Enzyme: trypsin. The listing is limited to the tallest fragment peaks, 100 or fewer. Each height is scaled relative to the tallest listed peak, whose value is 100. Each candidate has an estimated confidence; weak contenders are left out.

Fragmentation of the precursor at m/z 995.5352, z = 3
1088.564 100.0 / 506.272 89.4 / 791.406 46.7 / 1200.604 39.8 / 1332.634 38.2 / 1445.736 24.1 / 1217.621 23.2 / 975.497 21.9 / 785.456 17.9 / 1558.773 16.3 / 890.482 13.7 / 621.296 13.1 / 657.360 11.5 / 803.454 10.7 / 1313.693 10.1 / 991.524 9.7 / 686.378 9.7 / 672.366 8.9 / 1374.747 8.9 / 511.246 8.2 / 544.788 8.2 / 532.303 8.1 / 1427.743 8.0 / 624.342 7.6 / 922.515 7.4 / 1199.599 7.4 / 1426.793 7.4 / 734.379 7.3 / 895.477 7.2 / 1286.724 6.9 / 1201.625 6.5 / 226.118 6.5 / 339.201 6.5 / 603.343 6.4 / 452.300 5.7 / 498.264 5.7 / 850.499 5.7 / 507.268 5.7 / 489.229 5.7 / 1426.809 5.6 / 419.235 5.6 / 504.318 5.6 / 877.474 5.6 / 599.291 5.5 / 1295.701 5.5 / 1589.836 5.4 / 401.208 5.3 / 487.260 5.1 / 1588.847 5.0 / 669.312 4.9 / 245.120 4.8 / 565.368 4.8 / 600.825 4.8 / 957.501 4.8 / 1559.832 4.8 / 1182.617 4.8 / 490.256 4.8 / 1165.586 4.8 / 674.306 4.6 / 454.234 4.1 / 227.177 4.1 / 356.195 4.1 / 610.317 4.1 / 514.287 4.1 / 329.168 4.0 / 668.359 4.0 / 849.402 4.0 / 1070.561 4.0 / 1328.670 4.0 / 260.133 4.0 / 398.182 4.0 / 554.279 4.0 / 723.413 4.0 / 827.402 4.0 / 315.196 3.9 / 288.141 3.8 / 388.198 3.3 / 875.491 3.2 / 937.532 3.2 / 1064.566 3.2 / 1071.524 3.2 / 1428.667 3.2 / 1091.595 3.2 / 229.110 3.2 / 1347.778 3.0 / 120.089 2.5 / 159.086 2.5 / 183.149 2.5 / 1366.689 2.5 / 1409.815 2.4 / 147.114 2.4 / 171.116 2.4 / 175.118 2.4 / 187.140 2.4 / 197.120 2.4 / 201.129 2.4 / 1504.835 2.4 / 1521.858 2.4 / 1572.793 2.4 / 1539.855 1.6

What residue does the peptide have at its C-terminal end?
Arginine, symbol R.

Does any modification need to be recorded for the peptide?
No, nothing to report.

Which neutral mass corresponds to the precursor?
Subtract 1.00728 from the m/z and multiply the result by 3: 2983.584 Da.

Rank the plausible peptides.
LTFGIATVGDPQILLLDEPTVGLDPFSR
Match confidence: 99%

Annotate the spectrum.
[(175.12, "y1"), (187.14, "a2"), (226.12, "PQ internal"), (245.12, "y2-NH3"), (339.20, "PQI internal"), (419.24, "b4"), (487.26, "y9-H2O^2+"), (504.32, "a5"), (506.27, "y4"), (532.30, "b5"), (544.79, "y10^2+"), (565.37, "PQILL internal"), (603.34, "b6"), (621.30, "y5"), (686.38, "b7-H2O"), (734.38, "y6"), (785.46, "b8-H2O"), (791.41, "y7"), (803.45, "b8"), (890.48, "y8"), (957.50, "b10-H2O"), (975.50, "b10"), (991.52, "y9"), (1070.56, "y10-H2O"), (1071.52, "y10-NH3"), (1088.56, "y10"), (1182.62, "b12-H2O"), (1199.60, "y11-H2O"), (1200.60, "b12"), (1217.62, "y11"), (1295.70, "b13-H2O"), (1313.69, "b13"), (1332.63, "y12"), (1426.79, "b14"), (1427.74, "y13-H2O"), (1428.67, "y13-NH3"), (1445.74, "y13"), (1521.86, "b15-H2O"), (1539.86, "b15"), (1558.77, "y14")]